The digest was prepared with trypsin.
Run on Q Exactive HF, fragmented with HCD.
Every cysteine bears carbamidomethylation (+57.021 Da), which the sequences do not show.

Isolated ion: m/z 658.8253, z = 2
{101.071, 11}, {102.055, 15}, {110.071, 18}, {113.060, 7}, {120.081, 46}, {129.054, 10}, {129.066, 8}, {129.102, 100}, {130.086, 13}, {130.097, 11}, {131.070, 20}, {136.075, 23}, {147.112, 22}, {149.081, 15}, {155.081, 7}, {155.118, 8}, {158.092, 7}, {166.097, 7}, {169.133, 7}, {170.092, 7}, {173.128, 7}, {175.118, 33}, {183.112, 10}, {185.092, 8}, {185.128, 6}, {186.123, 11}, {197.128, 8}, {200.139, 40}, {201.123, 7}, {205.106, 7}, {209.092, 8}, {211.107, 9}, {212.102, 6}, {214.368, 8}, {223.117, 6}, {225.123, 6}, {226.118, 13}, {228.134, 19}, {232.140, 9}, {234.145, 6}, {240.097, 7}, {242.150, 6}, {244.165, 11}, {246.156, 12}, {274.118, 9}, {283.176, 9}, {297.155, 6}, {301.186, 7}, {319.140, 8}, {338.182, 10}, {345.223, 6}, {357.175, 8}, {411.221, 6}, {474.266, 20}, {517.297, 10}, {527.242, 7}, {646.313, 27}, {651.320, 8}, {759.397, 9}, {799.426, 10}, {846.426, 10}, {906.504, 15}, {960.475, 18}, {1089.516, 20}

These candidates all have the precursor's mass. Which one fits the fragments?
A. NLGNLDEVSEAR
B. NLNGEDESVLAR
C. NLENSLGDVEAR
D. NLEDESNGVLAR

C, peptide NLENSLGDVEAR. The b and y ion matches total 4 for A, 4 for B, 10 for C and 6 for D.

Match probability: 99%
Marked peaks: 175.118 (y1), 246.156 (y2), 474.266 (y4), 646.313 (y6), 759.397 (y7), 846.426 (y8), 960.475 (y9), 1089.516 (y10), 228.134 (b2), 357.175 (b3), 158.092 (y1-NH3), 211.107 (b2-NH3), 200.139 (a2), 102.055 (imm. E)